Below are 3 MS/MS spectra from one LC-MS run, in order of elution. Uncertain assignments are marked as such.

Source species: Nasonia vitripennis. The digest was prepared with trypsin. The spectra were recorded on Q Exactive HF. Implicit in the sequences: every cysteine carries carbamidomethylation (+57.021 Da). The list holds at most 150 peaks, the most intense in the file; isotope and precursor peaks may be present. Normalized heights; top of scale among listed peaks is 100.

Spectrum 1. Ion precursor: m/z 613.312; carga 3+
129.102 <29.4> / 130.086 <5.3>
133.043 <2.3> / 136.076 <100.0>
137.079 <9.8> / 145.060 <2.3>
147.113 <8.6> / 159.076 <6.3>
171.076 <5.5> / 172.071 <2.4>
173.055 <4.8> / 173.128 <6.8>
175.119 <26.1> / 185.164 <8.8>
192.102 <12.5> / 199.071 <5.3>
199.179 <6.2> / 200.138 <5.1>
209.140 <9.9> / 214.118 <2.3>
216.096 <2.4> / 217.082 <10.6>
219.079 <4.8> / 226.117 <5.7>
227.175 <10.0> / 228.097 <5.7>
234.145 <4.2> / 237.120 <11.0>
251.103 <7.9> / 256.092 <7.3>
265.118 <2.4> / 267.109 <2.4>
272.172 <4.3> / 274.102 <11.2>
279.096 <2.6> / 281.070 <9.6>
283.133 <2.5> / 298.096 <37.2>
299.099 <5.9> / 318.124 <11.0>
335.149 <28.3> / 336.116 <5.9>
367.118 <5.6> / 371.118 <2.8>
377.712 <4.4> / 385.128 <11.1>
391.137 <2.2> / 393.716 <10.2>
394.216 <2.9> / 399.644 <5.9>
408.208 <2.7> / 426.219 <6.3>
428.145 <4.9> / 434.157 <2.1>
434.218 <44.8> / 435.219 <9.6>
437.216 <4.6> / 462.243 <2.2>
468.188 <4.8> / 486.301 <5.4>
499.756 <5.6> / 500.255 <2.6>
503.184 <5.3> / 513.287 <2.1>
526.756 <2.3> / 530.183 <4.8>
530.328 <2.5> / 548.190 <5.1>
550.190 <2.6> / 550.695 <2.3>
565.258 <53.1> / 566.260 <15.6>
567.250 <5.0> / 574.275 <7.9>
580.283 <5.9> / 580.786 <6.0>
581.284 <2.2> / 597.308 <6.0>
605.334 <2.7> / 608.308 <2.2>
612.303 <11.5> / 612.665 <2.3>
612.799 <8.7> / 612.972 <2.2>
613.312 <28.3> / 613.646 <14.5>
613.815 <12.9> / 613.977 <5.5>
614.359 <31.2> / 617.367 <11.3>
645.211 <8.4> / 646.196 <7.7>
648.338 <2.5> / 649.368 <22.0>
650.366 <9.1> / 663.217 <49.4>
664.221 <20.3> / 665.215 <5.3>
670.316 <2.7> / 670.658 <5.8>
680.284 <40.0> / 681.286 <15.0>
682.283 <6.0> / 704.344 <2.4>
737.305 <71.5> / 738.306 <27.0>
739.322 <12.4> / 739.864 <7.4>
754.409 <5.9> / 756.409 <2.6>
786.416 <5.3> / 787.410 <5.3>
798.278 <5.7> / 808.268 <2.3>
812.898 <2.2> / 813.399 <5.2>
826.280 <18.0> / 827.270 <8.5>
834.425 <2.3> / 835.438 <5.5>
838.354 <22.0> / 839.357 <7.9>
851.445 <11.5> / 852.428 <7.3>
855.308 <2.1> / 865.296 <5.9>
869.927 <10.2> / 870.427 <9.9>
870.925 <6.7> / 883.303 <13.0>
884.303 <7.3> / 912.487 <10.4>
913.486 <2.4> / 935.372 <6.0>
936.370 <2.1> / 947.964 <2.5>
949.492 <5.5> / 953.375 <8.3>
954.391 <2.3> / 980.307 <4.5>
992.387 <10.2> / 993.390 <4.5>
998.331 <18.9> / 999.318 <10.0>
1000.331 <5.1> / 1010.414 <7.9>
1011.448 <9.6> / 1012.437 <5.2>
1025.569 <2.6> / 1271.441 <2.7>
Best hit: VNFPGRDEHHYITPR
Reliability: 55%
Assigned peaks:
m/z 136.076: Imm-Y
m/z 137.079: Imm-Y iso1
m/z 175.119: y1
m/z 214.118: b2
m/z 272.172: y2
m/z 393.716: y6(2+)
m/z 394.216: y6(2+) iso1
m/z 462.243: y7(2+)
m/z 486.301: y4
m/z 580.283: y14(3+)
m/z 613.312: p(3+)
m/z 613.646: p(3+) iso1
m/z 613.977: p(3+) iso2
m/z 649.368: y5
m/z 650.366: y5 iso1
m/z 812.898: y13(2+)
m/z 869.927: y14(2+)
m/z 870.427: y14(2+) iso1
m/z 870.925: y14(2+) iso2

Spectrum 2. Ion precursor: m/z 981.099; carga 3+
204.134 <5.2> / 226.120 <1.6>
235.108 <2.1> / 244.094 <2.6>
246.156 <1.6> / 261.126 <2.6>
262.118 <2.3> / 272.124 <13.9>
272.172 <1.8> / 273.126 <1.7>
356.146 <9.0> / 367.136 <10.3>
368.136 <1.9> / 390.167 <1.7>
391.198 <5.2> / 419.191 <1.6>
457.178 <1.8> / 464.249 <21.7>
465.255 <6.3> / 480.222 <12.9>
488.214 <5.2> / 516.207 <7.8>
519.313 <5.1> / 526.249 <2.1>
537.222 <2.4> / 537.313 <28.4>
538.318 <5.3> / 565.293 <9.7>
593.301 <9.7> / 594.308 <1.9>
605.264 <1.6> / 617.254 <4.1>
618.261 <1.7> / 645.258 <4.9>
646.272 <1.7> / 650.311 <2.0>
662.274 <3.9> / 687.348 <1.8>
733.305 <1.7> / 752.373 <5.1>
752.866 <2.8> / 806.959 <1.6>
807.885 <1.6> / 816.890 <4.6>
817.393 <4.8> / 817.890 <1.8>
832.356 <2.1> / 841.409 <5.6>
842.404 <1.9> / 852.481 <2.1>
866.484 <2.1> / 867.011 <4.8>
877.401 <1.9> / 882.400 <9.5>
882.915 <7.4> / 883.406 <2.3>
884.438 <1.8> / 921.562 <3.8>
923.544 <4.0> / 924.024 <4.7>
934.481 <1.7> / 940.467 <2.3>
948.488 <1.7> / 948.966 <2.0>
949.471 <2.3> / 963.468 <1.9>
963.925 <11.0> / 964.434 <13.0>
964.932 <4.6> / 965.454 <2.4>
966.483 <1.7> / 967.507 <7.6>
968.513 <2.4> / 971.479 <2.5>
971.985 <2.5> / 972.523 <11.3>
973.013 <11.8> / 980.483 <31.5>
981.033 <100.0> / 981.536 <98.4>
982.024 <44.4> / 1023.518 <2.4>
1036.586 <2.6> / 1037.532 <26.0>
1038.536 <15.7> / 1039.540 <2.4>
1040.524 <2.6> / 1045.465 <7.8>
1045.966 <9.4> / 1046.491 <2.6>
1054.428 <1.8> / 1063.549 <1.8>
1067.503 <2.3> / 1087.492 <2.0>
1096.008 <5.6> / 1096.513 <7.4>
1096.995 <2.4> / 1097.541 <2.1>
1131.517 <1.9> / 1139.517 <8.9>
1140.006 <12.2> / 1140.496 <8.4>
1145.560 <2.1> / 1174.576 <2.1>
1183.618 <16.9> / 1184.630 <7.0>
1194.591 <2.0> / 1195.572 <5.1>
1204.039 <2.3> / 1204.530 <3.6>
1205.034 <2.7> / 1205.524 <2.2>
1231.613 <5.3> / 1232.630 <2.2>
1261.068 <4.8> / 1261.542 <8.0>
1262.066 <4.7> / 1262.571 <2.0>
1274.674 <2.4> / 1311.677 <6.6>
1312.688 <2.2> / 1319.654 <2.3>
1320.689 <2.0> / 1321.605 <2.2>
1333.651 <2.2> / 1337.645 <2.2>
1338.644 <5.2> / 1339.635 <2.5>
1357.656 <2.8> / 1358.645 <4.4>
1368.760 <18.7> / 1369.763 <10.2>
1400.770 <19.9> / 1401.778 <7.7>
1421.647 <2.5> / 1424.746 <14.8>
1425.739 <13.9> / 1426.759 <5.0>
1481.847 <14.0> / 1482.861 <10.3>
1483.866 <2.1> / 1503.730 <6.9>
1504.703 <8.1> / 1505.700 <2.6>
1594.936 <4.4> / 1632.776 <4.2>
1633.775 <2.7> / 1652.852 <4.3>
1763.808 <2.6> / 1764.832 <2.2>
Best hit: VGDFNESTYYMEGNTGHPVFETPYGK as its M+2 isotope
Reliability: 98%
Assigned peaks:
m/z 204.134: y2
m/z 272.124: b3
m/z 273.126: b3 iso1
m/z 391.198: a4
m/z 419.191: b4
m/z 464.249: y4
m/z 465.255: y4 iso1
m/z 516.207: b5-NH3
m/z 565.293: y5
m/z 645.258: b6-NH3
m/z 662.274: b6
m/z 752.373: y14(2+)
m/z 807.885: y15-H2O(2+)
m/z 816.890: y15(2+)
m/z 817.393: y15(2+) iso1
m/z 817.890: y15(2+) iso2
m/z 832.356: b8-H2O
m/z 841.409: y7
m/z 882.400: y16(2+)
m/z 940.467: y8
m/z 963.925: y17(2+)
m/z 964.434: y17(2+) iso1
m/z 964.932: y17(2+) iso2
m/z 1037.532: y9
m/z 1038.536: y9 iso1
m/z 1039.540: y9 iso2
m/z 1045.465: y18(2+)
m/z 1045.966: y18(2+) iso1
m/z 1087.492: y19-NH3(2+)
m/z 1096.008: y19(2+)
m/z 1096.513: y19(2+) iso1
m/z 1139.517: y20(2+)
m/z 1174.576: y10
m/z 1204.039: y21(2+)
m/z 1231.613: y11
m/z 1261.068: y22(2+)
m/z 1503.730: y14
m/z 1632.776: y15
m/z 1633.775: y15 iso1
m/z 1763.808: y16

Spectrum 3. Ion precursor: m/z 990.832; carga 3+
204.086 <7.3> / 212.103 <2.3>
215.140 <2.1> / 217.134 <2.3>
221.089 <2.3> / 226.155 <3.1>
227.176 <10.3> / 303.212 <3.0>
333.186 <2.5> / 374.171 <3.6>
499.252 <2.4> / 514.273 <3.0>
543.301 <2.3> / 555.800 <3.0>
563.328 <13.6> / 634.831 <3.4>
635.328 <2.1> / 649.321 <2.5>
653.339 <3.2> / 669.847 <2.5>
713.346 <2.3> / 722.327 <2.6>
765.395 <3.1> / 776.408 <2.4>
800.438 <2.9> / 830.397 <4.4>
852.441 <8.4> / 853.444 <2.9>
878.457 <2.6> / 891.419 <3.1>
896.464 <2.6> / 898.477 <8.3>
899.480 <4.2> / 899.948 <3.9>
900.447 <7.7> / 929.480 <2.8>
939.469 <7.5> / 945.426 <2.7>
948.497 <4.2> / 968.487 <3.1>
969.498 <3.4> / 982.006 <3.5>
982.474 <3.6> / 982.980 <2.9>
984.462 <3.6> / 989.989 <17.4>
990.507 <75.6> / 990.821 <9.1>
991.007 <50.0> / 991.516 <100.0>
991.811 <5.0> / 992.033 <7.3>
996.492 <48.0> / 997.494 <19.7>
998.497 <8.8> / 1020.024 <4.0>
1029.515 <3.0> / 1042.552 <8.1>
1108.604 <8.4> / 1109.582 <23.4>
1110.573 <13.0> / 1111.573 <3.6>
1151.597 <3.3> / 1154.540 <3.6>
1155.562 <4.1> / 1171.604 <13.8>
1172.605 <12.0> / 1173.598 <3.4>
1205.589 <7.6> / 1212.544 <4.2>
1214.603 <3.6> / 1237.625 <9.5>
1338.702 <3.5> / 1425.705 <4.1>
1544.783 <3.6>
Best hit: ILANMKEIEEPFESTQIGSSAMPYKR as its M+1 isotope
Reliability: 99%
Assigned peaks:
m/z 227.176: b2
m/z 303.212: y2
m/z 374.171: internal EPF
m/z 543.301: b5
m/z 563.328: y4
m/z 634.831: b11(2+)
m/z 635.328: b11(2+) iso1
m/z 669.847: y12(2+)
m/z 765.395: y6
m/z 800.438: b7
m/z 852.441: y7
m/z 853.444: y7 iso1
m/z 891.419: y16-NH3(2+)
m/z 899.948: y16(2+)
m/z 900.447: y16(2+) iso1
m/z 939.469: y8
m/z 996.492: y9
m/z 997.494: y9 iso1
m/z 998.497: y9 iso2
m/z 1042.552: b9
m/z 1109.582: y10
m/z 1171.604: b10
m/z 1172.605: b10 iso1
m/z 1205.589: y21-NH3(2+)
m/z 1237.625: y11
m/z 1338.702: y12
m/z 1425.705: y13
m/z 1544.783: b13